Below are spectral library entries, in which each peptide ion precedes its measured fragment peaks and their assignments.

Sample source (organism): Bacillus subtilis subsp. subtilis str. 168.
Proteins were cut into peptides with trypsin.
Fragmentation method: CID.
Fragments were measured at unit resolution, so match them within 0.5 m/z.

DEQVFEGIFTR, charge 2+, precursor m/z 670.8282
215.71 7
228.20 7 b2-NH3
276.22 23 y2
311.90 8
357.15 6
373.08 39 b3
374.16 6 b3 13C
414.39 8
423.24 90 y3
424.73 12
443.35 12
469.24 11
472.11 68 b4
472.88 24
474.32 9
503.18 12
505.27 10
529.93 16
534.39 20
536.42 21 y4
537.37 9 y4 13C
548.86 29 y9++
550.41 20
554.08 6
557.36 11
585.47 6
593.41 88 y5
594.44 44 y5 13C
619.36 55 b5
624.38 10
626.90 17
629.43 7
633.91 9
639.44 12
649.37 13
652.30 10
653.27 29
654.29 29
659.55 11
661.86 46 parent-H2O++
705.34 9
720.41 8 a6
722.51 24 y6
723.37 26
748.43 48 b6
749.42 13 b6 13C
785.49 7
791.74 7
805.51 22 b7
811.54 8
852.49 23 y7-NH3
869.56 100 y7
870.59 42 y7 13C
871.60 8
900.49 8 b8-H2O
918.58 55 b8
919.71 8 b8 13C
968.67 69 y8
969.55 7 y8 13C
1065.82 8
1082.70 6
1096.71 18 y9
1097.64 13 y9 13C
1136.73 14
Est. probability: 99%

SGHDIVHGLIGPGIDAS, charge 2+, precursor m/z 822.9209
290.01 8
311.11 10
325.19 15
369.08 9 a4
394.20 8
440.27 12
482.23 12 a5
510.24 18 b5
543.82 8 b11++
559.28 15 y6
572.24 8
606.70 11
609.22 27 b6
616.23 76 y7
617.20 17 y7 13C
645.31 24
652.74 9
663.38 24
672.34 15
677.51 65 b14++
678.36 18
688.37 12
690.41 10
693.30 8
710.04 9
714.41 23
726.14 8
730.69 10
735.05 74 b15++
741.50 16
746.27 11 b7
752.11 9
759.34 10
762.23 16
770.87 70 b16++ or y16-H2O++
782.69 17
787.54 10
788.86 15
791.28 12
795.40 14
798.01 15
802.71 10
804.34 40
805.44 30
810.58 12
814.06 19 parent-H2O++
886.43 8
899.38 10 y10
916.52 29 b9
1029.54 100 b10
1030.47 48 b10 13C
1031.48 16
1037.43 10
1069.63 8
1086.56 36 b11
1087.67 28 b11 13C
1102.58 9
1121.10 10
1156.55 10
1159.75 8
1167.71 15
1226.45 8
1248.75 22 y13
1472.50 10
Est. probability: 99%

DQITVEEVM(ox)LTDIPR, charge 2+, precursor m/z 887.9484
272.15 31 y2
273.29 26
332.14 12
385.35 56 y3
500.28 45 y4
524.37 32
539.44 28 b5-H2O
557.44 20 b5
685.44 13
687.39 39
714.43 19 y6
715.53 9 y6 13C
740.46 28
741.61 7
757.93 44
779.47 14
784.02 17
831.41 13
835.03 23
853.32 5
869.50 22
946.71 15
960.56 17 y8
1043.40 9 b9-H2O
1047.79 17
1062.56 34
1089.79 35 y9
1130.49 11
1175.70 8
1218.82 34 y10
1219.66 49
1258.74 29 b11-NH3
1276.89 12
1390.80 25 b12
1391.85 19 b12 13C
1392.79 30
1504.02 100 b13
1505.70 82
Est. probability: 99%

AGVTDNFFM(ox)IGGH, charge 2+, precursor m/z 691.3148
234.09 26
270.05 19 y3
346.24 9
376.30 10
383.21 23 y4
412.89 15 y7++
413.75 19
426.24 27 b5-H2O
431.59 22
484.96 10
514.26 10
530.41 18 y5
546.52 11
549.35 12
559.37 21
560.90 33
573.80 21
574.70 15
578.86 17
597.38 13
599.71 12
606.50 100
612.82 14
618.28 12
629.34 9
633.36 13
643.43 17
651.77 21
653.55 23
656.01 36 y12++
660.00 22
662.32 11
664.22 12
670.35 14
672.14 48
673.33 30
677.39 48 y6
682.25 41 parent-H2O++
701.42 19
708.42 17
789.46 13
790.83 16
824.63 11
835.35 20 b8-NH3
848.53 9
860.10 25
917.39 24
925.62 10
938.35 29 y8
952.01 16
967.08 16
982.25 21
999.40 29 b9
1000.70 17
1053.61 15 y9
1095.69 14
1110.58 11
1113.49 22
1120.58 18
1121.58 12
1154.49 14 y10
1155.55 33
1200.14 13
1266.61 15
Est. probability: 99%